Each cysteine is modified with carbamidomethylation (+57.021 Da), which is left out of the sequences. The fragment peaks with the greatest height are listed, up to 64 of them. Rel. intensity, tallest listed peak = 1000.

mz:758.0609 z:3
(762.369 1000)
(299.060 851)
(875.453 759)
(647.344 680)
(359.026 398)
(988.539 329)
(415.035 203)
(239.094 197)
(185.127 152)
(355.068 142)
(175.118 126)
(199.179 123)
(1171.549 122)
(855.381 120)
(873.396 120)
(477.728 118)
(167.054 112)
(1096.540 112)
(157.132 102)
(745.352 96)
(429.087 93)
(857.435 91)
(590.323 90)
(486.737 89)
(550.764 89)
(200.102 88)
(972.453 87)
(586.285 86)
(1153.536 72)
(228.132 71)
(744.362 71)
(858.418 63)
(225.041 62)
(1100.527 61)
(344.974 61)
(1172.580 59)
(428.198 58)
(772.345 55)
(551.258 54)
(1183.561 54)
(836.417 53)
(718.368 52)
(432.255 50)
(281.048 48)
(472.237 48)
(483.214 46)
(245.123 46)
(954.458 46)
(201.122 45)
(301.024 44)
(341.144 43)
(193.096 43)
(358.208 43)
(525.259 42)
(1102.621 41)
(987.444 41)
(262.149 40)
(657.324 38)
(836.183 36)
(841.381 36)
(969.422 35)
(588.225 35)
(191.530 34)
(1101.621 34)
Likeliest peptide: IAEGTANDTVQAIIIN(+0.98)GGTGISR
Confidence: very high, 99%
PTMs: deamidation on N16 | Calculated mass: 2271.1707 Da | Precursor error: -4.3 ppm | Organism: Nitrospira moscoviensis | Neutral mass: 2271.161 Da
Peak annotations:
mz,ion
157.132,a2
175.118,y1
185.127,b2
200.102,internal QA
201.122,internal TV
228.132,internal VQ
245.123,y2-NH3
262.149,y2
358.208,y3-NH3
432.255,y4
472.237,b5
525.259,b6-H2O
590.323,y6
647.344,y7
657.324,b7
744.362,y8-H2O
745.352,y8-NH3
762.369,y8
772.345,b8
855.381,b9-H2O
857.435,y9-H2O
858.418,y9-NH3
873.396,b9
875.453,y9
954.458,b10-H2O
972.453,b10
988.539,y10
1100.527,b11
1101.621,y11
1102.621,y11 M+1
1153.536,b12-H2O
1171.549,b12

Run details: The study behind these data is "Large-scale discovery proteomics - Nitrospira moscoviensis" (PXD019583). The sample originates from Nitrospira moscoviensis. The digesting enzyme was trypsin. Measurements were performed with Q Exactive as the instrument.